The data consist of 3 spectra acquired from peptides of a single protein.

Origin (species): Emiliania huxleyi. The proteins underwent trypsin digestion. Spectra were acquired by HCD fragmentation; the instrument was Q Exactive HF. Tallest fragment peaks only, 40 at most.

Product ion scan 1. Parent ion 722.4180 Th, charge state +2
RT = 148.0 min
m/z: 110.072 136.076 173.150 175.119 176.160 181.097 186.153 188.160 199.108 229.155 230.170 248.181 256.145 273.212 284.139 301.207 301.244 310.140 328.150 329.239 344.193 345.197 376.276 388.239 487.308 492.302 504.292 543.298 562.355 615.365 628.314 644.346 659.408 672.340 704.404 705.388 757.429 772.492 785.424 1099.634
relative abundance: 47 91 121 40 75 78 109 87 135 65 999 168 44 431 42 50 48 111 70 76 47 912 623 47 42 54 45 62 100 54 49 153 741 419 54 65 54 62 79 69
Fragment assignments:
| m/z | ion |
|---|---|
| 376.276 | y1 +K[+229.1629] |
| 562.355 | y2 +W |
| 659.408 | y3 +P |
| 772.492 | y4 +I |
| 1099.634 | y7 +PTE |
| 345.197 | b1 +[+229.1629]-D |
| 543.298 | b3 +PT |
| 672.340 | b4 +E |
| 785.424 | b5 +I |
| 644.346 | a4 |
| 757.429 | a5 |
| 181.097 | PT-H2O internal |
| 199.108 | PT internal |
| 256.145 | PW-CO internal |
| 284.139 | PW internal |
| 310.140 | PTE-H2O internal |
| 328.150 | PTE internal |
| 230.170 | tag ion |
Best candidate: [+229.1629]-DPTEIPWK[+229.1629]
Chance of being right: 99%

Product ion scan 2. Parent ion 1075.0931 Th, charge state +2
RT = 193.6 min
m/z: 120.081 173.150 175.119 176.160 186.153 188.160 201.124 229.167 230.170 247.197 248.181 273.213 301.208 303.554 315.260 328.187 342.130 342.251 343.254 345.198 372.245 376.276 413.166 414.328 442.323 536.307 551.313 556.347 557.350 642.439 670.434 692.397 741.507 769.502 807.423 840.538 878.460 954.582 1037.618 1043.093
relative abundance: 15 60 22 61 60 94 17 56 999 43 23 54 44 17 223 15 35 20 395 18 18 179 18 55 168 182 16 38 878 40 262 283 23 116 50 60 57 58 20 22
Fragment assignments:
| m/z | ion |
|---|---|
| 376.276 | y1 +K[+229.1629] |
| 536.307 | y2 +C[+57.0215] |
| 692.397 | y4 +GV |
| 807.423 | y5 +D |
| 878.460 | y6 +A |
| 343.254 | b1 +[+229.1629]-L |
| 442.323 | b2 +V |
| 557.350 | b3 +D |
| 670.434 | b4 +L |
| 769.502 | b5 +V |
| 840.538 | b6 +A |
| 954.582 | b7 +N |
| 1037.618 | b8-CH4SO |
| 315.260 | a1 |
| 414.328 | a2 |
| 642.439 | a4 |
| 741.507 | a5 |
| 1043.093 | parent-CH4SO 2+ |
| 328.187 | VDL internal |
| 230.170 | tag ion |
Best candidate: [+229.1629]-LVDLVANM[+15.9949]AVADGVC[+57.0215]K[+229.1629]
Chance of being right: 99%

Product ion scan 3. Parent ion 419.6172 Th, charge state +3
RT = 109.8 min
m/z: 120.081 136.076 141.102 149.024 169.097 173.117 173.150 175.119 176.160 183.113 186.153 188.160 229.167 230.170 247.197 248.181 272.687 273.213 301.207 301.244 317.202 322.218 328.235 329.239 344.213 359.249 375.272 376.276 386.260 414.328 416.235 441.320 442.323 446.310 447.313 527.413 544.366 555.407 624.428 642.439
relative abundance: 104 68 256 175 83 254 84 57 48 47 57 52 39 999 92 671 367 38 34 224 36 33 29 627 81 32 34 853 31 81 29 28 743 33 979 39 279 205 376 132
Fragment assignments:
| m/z | ion |
|---|---|
| 376.276 | y1 +K[+229.1629] |
| 447.313 | y2 +A |
| 544.366 | y3 +P |
| 272.687 | y3 2+ |
| 329.239 | b1 +[+229.1629]-V |
| 442.323 | b2 +I |
| 555.407 | b3 +I |
| 642.439 | b4 +S |
| 359.249 | y1-NH3 |
| 624.428 | b4-H2O |
| 301.244 | a1 |
| 414.328 | a2 |
| 527.413 | a3 |
| 141.102 | AP-CO internal |
| 169.097 | AP internal |
| 230.170 | tag ion |
Best candidate: [+229.1629]-VIISAPAK[+229.1629]
Chance of being right: 99%

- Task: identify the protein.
  Glyceraldehyde 3-phosphate dehydrogenase NAD(P) binding domain-containing protein (EMIHUDRAFT_421124, R1F431).

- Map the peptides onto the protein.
  DPTEIPWK (102-109), VIISAPAK (140-147), LVDLVANMAVADGVCK (318-333).

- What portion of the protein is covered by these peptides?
  The peptides cover 32 of the 339 residues, i.e. 9%.